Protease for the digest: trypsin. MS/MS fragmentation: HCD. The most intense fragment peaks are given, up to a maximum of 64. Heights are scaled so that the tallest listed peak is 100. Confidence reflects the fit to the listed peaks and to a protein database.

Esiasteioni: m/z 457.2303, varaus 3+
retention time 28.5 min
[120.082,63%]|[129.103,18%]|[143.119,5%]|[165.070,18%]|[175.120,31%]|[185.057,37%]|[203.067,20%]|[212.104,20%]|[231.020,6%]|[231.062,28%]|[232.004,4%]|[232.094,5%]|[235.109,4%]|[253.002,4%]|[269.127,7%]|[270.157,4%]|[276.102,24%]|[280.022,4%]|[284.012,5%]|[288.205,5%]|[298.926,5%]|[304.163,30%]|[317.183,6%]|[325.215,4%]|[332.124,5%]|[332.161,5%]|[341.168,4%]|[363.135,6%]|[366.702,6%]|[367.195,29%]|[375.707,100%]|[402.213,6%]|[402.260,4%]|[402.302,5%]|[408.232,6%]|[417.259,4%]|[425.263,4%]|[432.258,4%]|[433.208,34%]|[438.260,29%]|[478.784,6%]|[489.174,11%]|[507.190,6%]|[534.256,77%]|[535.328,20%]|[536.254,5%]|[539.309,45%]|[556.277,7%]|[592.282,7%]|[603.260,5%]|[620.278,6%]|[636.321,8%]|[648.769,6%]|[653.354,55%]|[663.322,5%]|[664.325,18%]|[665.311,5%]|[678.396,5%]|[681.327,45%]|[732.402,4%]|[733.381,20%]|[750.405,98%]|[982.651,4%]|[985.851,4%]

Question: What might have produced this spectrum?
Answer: M[Oxidation]QSSGIPNGGHIR - very strong

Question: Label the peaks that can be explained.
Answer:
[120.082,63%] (?)|[129.103,18%] (?)|[143.119,5%] (?)|[165.070,18%] (?)|[175.120,31%] (y1)|[185.057,37%] (?)|[203.067,20%] (?)|[212.104,20%] (b2-CH4SO)|[231.020,6%] (?)|[231.062,28%] (?)|[232.004,4%] (?)|[232.094,5%] (int SSG)|[235.109,4%] (?)|[253.002,4%] (?)|[269.127,7%] (int PNG)|[270.157,4%] (y5(2+))|[276.102,24%] (b2)|[280.022,4%] (?)|[284.012,5%] (?)|[288.205,5%] (y2)|[298.926,5%] (?)|[304.163,30%] (?)|[317.183,6%] (?)|[325.215,4%] (?)|[332.124,5%] (?)|[332.161,5%] (?)|[341.168,4%] (?)|[363.135,6%] (b3)|[366.702,6%] (?)|[367.195,29%] (y7-NH3(2+))|[375.707,100%] (y7(2+))|[402.213,6%] (?)|[402.260,4%] (?)|[402.302,5%] (?)|[408.232,6%] (?)|[417.259,4%] (?)|[425.263,4%] (y3)|[432.258,4%] (?)|[433.208,34%] (?)|[438.260,29%] (?)|[478.784,6%] (?)|[489.174,11%] (b5-H2O)|[507.190,6%] (b5)|[534.256,77%] (?)|[535.328,20%] (?)|[536.254,5%] (?)|[539.309,45%] (y5)|[556.277,7%] (b6-CH4SO)|[592.282,7%] (a6)|[603.260,5%] (?)|[620.278,6%] (b6)|[636.321,8%] (y6-NH3)|[648.769,6%] (?)|[653.354,55%] (y6)|[663.322,5%] (?)|[664.325,18%] (?)|[665.311,5%] (?)|[678.396,5%] (?)|[681.327,45%] (?)|[732.402,4%] (?)|[733.381,20%] (y7-NH3)|[750.405,98%] (y7)|[982.651,4%] (?)|[985.851,4%] (?)

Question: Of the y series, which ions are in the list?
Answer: y1, y2, y3, y5, y6 and y7.